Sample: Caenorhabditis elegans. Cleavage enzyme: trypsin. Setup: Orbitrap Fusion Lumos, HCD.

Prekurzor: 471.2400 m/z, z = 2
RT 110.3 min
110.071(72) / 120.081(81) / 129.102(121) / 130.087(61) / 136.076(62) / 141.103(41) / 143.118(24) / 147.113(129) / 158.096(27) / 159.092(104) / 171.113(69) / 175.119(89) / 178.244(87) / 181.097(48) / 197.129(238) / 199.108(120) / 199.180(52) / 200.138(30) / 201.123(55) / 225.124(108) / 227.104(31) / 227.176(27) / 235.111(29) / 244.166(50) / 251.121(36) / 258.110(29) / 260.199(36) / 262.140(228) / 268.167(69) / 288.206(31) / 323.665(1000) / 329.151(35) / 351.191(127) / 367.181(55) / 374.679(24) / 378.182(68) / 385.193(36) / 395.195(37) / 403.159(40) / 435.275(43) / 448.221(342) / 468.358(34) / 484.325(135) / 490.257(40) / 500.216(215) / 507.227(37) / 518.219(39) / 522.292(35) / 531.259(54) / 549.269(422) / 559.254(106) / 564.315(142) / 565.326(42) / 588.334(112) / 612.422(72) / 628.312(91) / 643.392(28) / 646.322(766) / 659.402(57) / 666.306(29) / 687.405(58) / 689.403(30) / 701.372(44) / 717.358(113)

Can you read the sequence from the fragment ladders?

Neutral precursor mass: 940.465 Da, from m/z 471.2400 at charge 2+.

y series, read from the C-terminus, beginning at water plus a proton (19.018):
y1 147.113: +128.095 = K
y2 262.140: +115.027 = D
y3 448.221: +186.081 = W
y4 549.269: +101.048 = T
y5 646.322: +97.053 = P
y6 717.358: +71.036 = A
From the final y ion to the full peptide (MH+): 224.11 = residues not identified by this step

That gives [gap 224.11]APTWDK; these steps do not settle the rest.

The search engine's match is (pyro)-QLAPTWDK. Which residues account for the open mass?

224.11: (pyro)-QL, 224.116 by calculation
Peptide mass: 940.465 Da (calculated).

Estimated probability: 99%
What each peak is: 129.10 = y1-H2O+ | 130.09 = y1-NH3+ | 147.11 = y1+ | 159.09 = imm W | 171.11 = internal PT-CO | 181.10 = internal PT-H2O | 197.13 = a2+ | 199.11 = internal PT | 225.12 = b2+ | 262.14 = y2+ | 268.17 = a3+ | 323.67 = y5++ | 403.16 = internal TWD | 448.22 = y3+ | 500.22 = internal PTWD | 531.26 = y4-H2O+ | 549.27 = y4+ | 628.31 = y5-H2O+ | 646.32 = y5+ | 717.36 = y6+